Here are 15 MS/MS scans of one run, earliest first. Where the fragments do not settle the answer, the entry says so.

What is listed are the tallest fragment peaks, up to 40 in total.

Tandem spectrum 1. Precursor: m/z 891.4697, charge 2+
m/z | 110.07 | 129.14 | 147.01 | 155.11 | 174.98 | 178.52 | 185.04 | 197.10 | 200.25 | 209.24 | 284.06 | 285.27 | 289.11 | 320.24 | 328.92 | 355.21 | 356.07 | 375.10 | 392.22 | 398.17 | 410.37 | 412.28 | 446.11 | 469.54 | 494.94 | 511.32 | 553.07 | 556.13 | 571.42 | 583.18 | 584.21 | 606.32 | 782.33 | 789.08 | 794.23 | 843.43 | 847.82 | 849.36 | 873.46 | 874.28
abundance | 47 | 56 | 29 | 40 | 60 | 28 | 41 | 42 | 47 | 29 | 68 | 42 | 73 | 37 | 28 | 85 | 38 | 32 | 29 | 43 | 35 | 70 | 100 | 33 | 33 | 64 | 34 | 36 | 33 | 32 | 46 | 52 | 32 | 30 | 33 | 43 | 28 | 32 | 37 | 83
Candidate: KAVVLQAQNQMSEAHK - fairly confident, 90%
Peak annotations:
ion	m/z
y1	147.01
y2	284.06
y3	355.21
y5	571.42
b2	200.25
b4	398.17
b5	511.32
y1-H2O	129.14
immonium H	110.07

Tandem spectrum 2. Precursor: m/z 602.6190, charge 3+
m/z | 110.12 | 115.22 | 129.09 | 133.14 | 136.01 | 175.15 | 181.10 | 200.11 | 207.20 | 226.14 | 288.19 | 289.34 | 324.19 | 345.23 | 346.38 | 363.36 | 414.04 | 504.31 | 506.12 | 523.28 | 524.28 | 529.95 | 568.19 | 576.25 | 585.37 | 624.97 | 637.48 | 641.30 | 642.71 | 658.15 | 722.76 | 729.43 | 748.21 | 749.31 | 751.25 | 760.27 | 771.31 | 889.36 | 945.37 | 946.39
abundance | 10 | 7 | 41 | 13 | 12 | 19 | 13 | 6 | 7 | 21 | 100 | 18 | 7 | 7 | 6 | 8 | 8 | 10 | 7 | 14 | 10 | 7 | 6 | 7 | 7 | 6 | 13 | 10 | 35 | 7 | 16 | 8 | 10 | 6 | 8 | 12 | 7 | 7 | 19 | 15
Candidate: KAYC[Carbamidomethyl]PQIGC[Carbamidomethyl]SHTDIR - confident, 99%
Peak annotations:
ion	m/z
y1	175.15
y2	288.19
y4	504.31
y5	641.30
y8	945.37
y9++	529.95
y12++	722.76
b2	200.11
b3	363.36
b4	523.28
b6	748.21
b13++	760.27
b3-H2O	345.23
b4-NH3	506.12
y11++ or b11-H2O++	642.71
immonium H	110.12
immonium Y	136.01

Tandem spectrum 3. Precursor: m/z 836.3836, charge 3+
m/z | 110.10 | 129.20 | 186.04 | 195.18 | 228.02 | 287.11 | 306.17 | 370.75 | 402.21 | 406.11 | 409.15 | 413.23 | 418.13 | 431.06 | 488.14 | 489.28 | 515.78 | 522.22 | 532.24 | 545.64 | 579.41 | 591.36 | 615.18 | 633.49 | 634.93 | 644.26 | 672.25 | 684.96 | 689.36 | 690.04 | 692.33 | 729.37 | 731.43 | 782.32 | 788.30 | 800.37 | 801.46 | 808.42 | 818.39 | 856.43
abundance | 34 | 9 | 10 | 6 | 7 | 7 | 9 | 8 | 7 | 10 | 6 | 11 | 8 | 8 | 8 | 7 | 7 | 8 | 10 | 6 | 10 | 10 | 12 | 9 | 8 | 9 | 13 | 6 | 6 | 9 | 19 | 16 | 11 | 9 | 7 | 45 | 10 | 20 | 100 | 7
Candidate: HGESGSMAVFHQTQGPSYSESKR - tentative, 60%
Peak annotations:
ion	m/z
b2	195.18
b3-H2O	306.17
immonium H	110.10

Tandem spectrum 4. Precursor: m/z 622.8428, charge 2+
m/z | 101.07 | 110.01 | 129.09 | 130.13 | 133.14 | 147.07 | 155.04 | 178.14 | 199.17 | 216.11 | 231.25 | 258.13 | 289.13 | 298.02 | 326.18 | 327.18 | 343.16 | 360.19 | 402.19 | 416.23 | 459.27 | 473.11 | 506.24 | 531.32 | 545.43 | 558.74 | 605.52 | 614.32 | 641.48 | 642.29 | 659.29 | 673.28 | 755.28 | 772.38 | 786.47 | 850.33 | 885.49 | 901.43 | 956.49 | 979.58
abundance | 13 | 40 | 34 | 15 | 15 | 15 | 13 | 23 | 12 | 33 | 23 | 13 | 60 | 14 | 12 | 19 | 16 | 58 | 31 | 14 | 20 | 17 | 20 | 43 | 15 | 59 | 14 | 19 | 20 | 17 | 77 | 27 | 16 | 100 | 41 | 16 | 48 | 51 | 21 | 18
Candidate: QC[Carbamidomethyl]ALAALRDVK - fairly confident, 90%; alternatively C[Carbamidomethyl]QAVIQELRK - doubtful, 5%
Peak annotations, assuming the first:
ion	m/z
y1	147.07
y7	772.38
y8	885.49
y9	956.49
y10++	558.74
b2	289.13
b3	360.19
b4	473.11
y1-H2O	129.09
y7-NH3	755.28
a1	101.07
y3-H2O or b3-NH3	343.16

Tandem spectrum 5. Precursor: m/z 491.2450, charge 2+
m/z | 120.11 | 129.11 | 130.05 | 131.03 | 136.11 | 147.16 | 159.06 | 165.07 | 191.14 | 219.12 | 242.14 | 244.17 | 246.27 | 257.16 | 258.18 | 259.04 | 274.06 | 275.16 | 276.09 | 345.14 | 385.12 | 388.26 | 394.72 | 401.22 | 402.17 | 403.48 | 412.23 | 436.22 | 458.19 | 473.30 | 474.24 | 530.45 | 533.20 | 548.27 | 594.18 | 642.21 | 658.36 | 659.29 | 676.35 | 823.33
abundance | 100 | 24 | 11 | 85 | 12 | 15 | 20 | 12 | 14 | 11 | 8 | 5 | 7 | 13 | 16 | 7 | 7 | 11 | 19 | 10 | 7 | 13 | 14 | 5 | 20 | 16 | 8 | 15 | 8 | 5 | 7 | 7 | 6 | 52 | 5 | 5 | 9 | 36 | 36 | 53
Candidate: SAFQC[Carbamidomethyl]LQK - confident, 99%
Peak annotations:
ion	m/z
y1	147.16
y2	275.16
y3	388.26
y4	548.27
y5	676.35
y6	823.33
y6++	412.23
b2	159.06
b5	594.18
y1-H2O	129.11
y2-H2O	257.16
y2-NH3	258.18
y5-H2O	658.36
y5-NH3	659.29
a2	131.03
immonium F	120.11

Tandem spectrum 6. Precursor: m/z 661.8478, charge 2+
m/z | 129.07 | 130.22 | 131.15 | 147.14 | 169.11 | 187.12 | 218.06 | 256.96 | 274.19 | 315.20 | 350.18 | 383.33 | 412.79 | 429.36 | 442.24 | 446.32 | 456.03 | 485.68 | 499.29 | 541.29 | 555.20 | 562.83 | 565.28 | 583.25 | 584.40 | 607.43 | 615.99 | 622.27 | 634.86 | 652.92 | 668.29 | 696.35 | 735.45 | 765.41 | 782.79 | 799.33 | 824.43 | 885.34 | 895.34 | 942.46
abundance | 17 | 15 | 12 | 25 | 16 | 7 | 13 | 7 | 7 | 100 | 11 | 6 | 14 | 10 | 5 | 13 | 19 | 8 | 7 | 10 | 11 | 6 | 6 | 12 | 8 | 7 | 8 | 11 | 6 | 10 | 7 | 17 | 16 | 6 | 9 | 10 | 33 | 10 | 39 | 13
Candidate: LC[Carbamidomethyl]GDHLQAIPAK - confident, 99%
Peak annotations:
ion	m/z
y1	147.14
y2	218.06
y3	315.20
y5	499.29
b2	274.19
b4	446.32
b5	583.25
b6	696.35
b7	824.43
b7++	412.79
b8	895.34
y1-H2O	129.07
b5-H2O	565.28
a5	555.20
a6	668.29
parent-H2O++	652.92

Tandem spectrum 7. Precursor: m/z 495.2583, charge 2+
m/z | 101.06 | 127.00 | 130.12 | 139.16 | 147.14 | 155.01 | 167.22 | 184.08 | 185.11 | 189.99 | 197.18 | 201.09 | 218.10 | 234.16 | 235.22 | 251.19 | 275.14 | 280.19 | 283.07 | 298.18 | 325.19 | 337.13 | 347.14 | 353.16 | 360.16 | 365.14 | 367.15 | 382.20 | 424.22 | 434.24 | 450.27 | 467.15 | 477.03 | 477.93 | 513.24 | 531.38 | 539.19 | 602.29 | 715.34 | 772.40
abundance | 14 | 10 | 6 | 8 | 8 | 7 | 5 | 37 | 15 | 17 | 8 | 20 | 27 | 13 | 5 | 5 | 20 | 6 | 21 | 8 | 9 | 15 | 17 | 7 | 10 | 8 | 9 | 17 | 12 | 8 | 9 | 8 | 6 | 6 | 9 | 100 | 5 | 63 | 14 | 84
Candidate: GC[Carbamidomethyl]GLAPSLSK - confident, 99%
Peak annotations:
ion	m/z
y1	147.14
y2	234.16
y3	347.14
y4	434.24
y5	531.38
y6	602.29
y7	715.34
y8	772.40
b2	218.10
b3	275.14
y1-NH3	130.12
y5-H2O	513.24
b6-NH3	539.19
a2	189.99
a4	360.16

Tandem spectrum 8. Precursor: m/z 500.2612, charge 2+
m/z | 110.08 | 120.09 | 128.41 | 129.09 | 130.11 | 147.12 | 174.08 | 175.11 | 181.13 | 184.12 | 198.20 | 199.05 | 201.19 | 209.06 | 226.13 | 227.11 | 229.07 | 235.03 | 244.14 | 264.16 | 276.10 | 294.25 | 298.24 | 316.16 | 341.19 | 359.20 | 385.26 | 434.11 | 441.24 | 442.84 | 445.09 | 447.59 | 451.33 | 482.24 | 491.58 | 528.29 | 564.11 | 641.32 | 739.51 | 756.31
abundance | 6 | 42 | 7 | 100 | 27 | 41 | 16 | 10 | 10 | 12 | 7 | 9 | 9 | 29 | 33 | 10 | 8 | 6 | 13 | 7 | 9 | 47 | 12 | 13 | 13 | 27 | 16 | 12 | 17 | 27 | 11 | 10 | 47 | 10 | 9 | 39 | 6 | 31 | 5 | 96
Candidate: DKDISFFK - confident, 99%
Peak annotations:
ion	m/z
y1	147.12
y2	294.25
y3	441.24
y4	528.29
y5	641.32
y6	756.31
y7++	442.84
b2	244.14
b3	359.20
y1-H2O	129.09
y2-H2O	276.10
y6-NH3	739.51
b2-H2O	226.13
b3-H2O	341.19
parent-H2O++	491.58
immonium F	120.09

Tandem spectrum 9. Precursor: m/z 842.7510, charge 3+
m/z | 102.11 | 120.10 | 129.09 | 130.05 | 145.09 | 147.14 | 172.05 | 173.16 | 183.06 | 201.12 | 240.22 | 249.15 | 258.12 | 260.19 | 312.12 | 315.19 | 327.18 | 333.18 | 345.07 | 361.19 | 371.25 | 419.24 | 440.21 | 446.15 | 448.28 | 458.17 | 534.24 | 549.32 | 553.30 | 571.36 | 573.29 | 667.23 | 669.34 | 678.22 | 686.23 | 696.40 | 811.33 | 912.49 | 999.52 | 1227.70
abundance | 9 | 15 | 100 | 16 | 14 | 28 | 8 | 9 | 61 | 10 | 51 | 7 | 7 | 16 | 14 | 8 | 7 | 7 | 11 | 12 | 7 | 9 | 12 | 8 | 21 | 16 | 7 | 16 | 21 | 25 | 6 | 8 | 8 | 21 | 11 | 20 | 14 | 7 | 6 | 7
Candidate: AGESVELFGKVAGTQPITC[Carbamidomethyl]TWM[Oxidation]K - fairly confident, 85%
Peak annotations:
ion	m/z
y1	147.14
y5++	371.25
b2	129.09
b3	258.12
b4	345.07
b4++	173.16
b6	573.29
b7	686.23
y12-H2O++	696.40
b3-H2O	240.22
b4-H2O	327.18
b13-H2O	1227.70
immonium F	120.10

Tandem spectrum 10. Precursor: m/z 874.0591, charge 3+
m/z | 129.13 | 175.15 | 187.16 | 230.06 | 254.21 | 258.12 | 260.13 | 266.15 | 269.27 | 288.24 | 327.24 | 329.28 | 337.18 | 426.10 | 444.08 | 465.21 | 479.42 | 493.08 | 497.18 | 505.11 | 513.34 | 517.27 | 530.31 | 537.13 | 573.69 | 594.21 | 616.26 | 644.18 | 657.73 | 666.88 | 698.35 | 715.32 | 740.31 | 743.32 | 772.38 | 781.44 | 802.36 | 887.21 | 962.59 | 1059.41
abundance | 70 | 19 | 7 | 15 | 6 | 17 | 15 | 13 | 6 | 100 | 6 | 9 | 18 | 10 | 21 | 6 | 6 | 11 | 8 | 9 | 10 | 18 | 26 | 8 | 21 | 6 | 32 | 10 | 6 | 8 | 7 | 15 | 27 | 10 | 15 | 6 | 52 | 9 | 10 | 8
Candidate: M[Oxidation]KPPAAC[Carbamidomethyl]AGDMADAASPC[Carbamidomethyl]SVVNDLR - leaning, 75%; alternatively MKPPAAC[Carbamidomethyl]AGDM[Oxidation]ADAASPC[Carbamidomethyl]SVVNDLR - doubtful, 25%
Peak annotations, assuming the first:
ion	m/z
y1	175.15
y2	288.24
y4	517.27
y5	616.26
y6	715.32
y7	802.36
y8	962.59
y9	1059.41
y9++	530.31
b3++	187.16
b7	772.38
b13++	666.88
b16++	781.44
y6-NH3	698.35
b2-H2O	258.12
b6-H2O	594.21
b13-H2O++	657.73
a5	513.34
b11++ or y10++	573.69

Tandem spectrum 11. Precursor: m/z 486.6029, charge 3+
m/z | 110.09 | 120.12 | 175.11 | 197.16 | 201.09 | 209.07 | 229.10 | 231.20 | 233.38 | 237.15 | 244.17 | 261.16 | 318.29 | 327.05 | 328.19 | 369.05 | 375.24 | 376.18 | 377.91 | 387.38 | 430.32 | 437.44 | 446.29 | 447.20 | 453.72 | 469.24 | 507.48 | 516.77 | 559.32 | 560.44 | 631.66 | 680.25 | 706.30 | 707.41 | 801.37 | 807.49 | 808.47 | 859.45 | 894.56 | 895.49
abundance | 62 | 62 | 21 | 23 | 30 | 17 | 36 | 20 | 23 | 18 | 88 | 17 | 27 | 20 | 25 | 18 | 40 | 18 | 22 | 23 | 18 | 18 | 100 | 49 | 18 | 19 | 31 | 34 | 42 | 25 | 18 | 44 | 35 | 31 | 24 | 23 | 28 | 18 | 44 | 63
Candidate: VPMVHSTFLASLR - confident, 99%
Peak annotations:
ion	m/z
y1	175.11
y3	375.24
y4	446.29
y5	559.32
y6	706.30
y7	807.49
y8	894.56
y9++	516.77
y10+++	377.91
y11++	631.66
y12++	680.25
y12+++	453.72
b2	197.16
b3	328.19
immonium H	110.09
immonium F	120.12

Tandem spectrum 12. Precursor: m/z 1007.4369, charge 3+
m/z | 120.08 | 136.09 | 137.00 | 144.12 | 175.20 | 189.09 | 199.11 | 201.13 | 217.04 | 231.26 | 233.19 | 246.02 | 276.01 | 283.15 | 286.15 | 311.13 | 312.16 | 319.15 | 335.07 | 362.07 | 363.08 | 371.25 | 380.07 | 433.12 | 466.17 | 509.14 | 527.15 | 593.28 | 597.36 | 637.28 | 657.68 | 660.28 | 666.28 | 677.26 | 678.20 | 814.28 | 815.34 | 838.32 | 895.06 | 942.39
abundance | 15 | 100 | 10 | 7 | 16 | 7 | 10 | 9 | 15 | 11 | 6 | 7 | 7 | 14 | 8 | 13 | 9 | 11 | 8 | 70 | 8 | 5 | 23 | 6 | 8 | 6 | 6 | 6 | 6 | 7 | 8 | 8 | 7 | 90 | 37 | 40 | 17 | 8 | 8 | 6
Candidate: DTYFLSSEEC[Carbamidomethyl]ITAGDFQNKHPNMC[Carbamidomethyl]R - confident, 99%
Peak annotations:
ion	m/z
y1	175.20
y2	335.07
y3	466.17
y5	677.26
y7	942.39
y10++	666.28
y14++	838.32
y15++	895.06
b2	217.04
b3	380.07
b4	527.15
y5-NH3	660.28
b2-H2O	199.11
b3-H2O	362.07
b4-H2O	509.14
a2	189.09
y6 or b7	814.28
immonium F	120.08
immonium Y	136.09
b3-H2O M+1	363.08
y5 M+1	678.20

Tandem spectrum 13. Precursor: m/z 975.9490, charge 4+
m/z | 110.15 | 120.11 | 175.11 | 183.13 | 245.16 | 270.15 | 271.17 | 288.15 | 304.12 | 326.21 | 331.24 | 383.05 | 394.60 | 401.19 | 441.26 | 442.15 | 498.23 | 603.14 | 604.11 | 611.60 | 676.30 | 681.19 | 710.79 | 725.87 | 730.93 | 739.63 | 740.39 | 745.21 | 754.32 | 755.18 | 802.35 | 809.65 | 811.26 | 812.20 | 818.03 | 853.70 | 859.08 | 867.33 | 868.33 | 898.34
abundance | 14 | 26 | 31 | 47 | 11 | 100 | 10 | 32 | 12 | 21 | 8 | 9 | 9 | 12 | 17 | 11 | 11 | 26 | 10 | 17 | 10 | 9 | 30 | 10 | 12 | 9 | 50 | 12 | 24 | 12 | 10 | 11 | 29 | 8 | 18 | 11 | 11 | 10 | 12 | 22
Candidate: SSLFPIDDGLLDDGHSDQVGVLNSPTC[Carbamidomethyl]YSAHQNGER - fairly confident, 90%
Peak annotations:
ion	m/z
y1	175.11
y2	304.12
y5	603.14
y6	740.39
y7	811.26
y8	898.34
y15++	867.33
b3	288.15
b3-H2O	270.15
immonium H	110.15
immonium F	120.11
y5 M+1	604.11
y7 M+1	812.20

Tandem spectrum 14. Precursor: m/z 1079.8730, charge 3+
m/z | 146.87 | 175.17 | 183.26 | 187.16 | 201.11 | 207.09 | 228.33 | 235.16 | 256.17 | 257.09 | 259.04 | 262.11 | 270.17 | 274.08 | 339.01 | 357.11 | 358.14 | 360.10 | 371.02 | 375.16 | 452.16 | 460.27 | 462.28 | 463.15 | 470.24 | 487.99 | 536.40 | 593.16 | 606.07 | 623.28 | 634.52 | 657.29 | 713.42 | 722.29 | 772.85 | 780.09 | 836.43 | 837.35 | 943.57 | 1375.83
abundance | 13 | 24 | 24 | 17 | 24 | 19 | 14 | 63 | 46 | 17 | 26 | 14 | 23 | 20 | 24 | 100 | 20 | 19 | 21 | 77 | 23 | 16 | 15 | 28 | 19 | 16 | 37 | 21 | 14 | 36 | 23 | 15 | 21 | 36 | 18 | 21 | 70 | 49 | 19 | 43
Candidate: SSVTLPHIIRPVEEITEEELENVC[Carbamidomethyl]SNSR - fairly confident, 90%
Peak annotations:
ion	m/z
y1	175.17
y2	262.11
y4	463.15
y5	623.28
y6	722.29
y23++	1375.83
b3	274.08
b4	375.16
b14++	780.09
b3-H2O	256.17
b4-H2O	357.11
b5-H2O	470.24
a5	460.27
y7 or b15++	836.43

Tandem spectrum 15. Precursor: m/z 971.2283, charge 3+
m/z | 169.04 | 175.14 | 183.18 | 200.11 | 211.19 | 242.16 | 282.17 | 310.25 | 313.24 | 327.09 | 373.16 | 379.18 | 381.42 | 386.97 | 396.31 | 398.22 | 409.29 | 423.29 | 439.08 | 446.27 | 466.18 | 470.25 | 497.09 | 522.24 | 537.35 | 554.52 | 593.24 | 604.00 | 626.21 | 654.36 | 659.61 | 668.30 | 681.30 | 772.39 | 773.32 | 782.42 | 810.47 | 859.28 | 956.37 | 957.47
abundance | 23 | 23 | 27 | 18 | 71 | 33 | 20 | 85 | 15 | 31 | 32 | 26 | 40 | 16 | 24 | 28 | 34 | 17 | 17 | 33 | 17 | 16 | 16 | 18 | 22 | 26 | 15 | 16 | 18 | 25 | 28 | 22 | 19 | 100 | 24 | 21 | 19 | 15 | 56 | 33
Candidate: QLLQAKPFQPALPLVVLVPSPGGDAVEK - fairly confident, 90%
Peak annotations:
ion	m/z
y4	446.27
y8	772.39
y8++	386.97
y9	859.28
y10	956.37
b2	242.16
b4-NH3	466.18
b5-NH3	537.35
y8 M+1	773.32
y10 M+1	957.47

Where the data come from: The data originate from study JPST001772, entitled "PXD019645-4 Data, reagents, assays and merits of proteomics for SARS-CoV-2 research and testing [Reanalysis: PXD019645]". Spectral libraries for DIA and PRM assays of viral proteins were also generated. The proteins had been digested by trypsin. What were the spectra measured on? Orbitrap Fusion Lumos. Fragment tolerance: 0.5 m/z.